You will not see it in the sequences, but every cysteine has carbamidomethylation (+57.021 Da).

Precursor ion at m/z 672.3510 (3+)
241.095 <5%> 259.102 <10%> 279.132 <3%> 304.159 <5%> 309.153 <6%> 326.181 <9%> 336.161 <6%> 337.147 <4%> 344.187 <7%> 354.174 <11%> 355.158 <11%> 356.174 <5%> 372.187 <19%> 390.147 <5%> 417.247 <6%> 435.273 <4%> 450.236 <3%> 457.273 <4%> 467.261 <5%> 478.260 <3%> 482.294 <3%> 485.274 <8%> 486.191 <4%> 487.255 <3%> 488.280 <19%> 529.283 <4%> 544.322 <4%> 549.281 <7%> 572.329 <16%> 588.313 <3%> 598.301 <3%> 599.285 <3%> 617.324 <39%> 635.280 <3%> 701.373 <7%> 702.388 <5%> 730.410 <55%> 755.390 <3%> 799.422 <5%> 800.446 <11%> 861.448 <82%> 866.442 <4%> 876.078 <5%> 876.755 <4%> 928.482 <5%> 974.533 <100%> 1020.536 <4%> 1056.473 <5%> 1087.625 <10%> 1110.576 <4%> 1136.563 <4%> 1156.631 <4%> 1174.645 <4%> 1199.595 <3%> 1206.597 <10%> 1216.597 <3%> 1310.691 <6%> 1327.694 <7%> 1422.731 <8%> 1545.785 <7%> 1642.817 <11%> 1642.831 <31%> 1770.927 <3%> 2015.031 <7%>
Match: FPKPPEIAN[+0.9840]GYVEHLFR
Reliability: 0.85
Mods: deamidation on N9
Chemical formula: C96H139N23O25
Error: -0.0 ppm
Share of listed intensity explained: 11%
Cleavages seen: 9 of 16
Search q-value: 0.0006
Source protein: Haptoglobin-related protein (HPR, P00739)
Location: 34-50
Peak identities:
435.27,y_3
572.33,y_4
701.37,y_5
800.45,y_6
1020.54,y_8
1206.60,y_10
1545.79,y_13
1642.82,y_14
1770.93,y_15

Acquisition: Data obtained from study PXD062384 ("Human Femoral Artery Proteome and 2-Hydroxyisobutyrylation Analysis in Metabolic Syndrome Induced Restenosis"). The sample originates from Homo sapiens. Proteolytic enzyme: trypsin. The measurements were made on timsTOF Pro. Charge deconvolution was applied to those fragments whose charge was readable.